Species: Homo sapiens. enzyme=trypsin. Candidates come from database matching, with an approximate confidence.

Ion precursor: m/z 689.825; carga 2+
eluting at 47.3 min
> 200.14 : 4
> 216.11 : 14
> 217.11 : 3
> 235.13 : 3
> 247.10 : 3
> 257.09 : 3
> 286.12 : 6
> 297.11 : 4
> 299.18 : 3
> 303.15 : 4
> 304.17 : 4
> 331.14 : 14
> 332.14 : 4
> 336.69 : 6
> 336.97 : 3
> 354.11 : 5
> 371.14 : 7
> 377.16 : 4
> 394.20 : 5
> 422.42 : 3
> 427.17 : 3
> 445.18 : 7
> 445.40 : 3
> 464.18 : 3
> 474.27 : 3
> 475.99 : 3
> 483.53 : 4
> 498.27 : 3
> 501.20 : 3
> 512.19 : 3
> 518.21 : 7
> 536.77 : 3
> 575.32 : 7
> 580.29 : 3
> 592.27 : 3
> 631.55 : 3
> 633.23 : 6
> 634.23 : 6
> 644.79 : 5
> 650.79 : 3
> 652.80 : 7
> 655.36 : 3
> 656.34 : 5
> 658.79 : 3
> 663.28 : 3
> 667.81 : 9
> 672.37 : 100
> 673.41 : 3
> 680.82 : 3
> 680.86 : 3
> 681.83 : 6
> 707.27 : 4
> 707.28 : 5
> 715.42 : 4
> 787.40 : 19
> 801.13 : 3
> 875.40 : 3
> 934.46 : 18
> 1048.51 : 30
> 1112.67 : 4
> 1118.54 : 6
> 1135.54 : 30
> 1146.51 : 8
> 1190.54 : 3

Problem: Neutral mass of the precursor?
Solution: Evaluating 2 × (m/z − 1.00728) gives 1377.635 Da.

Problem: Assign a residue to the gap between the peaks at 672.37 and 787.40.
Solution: Gap: 115.03 | Match: aspartate (D) | Residue mass: 115.03

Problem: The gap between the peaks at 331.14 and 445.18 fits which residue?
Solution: Peak-to-peak difference 114.04; matches asparagine (N), residue mass 114.04.

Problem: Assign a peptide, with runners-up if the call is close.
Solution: [Carbamidomethyl]-WSNFDPTGLER
Confidence: 90%

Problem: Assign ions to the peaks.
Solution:
216.11  a1+
303.15  a2+
304.17  y2+
331.14  b2+
336.69  y6++
394.20  y7++
427.17  b3-H2O+
445.18  b3+
464.18  internal SNFD
474.27  y4+
575.32  y5+
672.37  y6+
680.82  precursor-H2O++
707.28  b5+
787.40  y7+
934.46  y8+
1048.51  y9+
1135.54  y10+

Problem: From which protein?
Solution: ATPase family AAA domain-containing protein 3A (ATAD3A, Q9NVI7), residues 47 to 57; number of other genes with the same peptide: 1.

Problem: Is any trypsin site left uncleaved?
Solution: No missed cleavages.